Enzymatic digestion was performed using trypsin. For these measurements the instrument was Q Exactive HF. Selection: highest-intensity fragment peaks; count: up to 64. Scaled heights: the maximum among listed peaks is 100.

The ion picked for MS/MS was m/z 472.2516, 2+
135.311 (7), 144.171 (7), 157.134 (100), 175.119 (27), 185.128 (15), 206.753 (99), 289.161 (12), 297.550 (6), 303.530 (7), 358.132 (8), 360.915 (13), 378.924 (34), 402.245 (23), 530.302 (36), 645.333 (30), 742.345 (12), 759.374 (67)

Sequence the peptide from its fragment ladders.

Neutral mass 942.489 Da (precursor m/z 472.2516, 2+).

y ladder, read from the C-terminal end, beginning with water plus a proton (19.018):
y1 175.119: +156.101 = R
y2 289.161: +114.042 = N
y3 402.245: +113.084 = L/I
y4 530.302: +128.057 = Q
y5 645.333: +115.031 = D
y6 759.374: +114.041 = N
The whole peptide (MH+) lies 184.12 above the last y ion, matching a gap that fits A + L/I (order open)

Sequence with mass gaps: [184.12]NDQLNR. Mass does not tell L from I, so L stands for either.

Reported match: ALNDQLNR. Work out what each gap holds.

AL accounts for the 184.12 gap (calc. 184.121).
Calculated mass 942.488 Da; observed 942.489 Da.

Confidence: 0.99
Annotated peaks: {"y1": 175.119, "y2": 289.161, "y3": 402.245, "y4": 530.302, "y5": 645.333, "y6": 759.374, "b2": 185.128, "y6-NH3": 742.345, "a2": 157.134}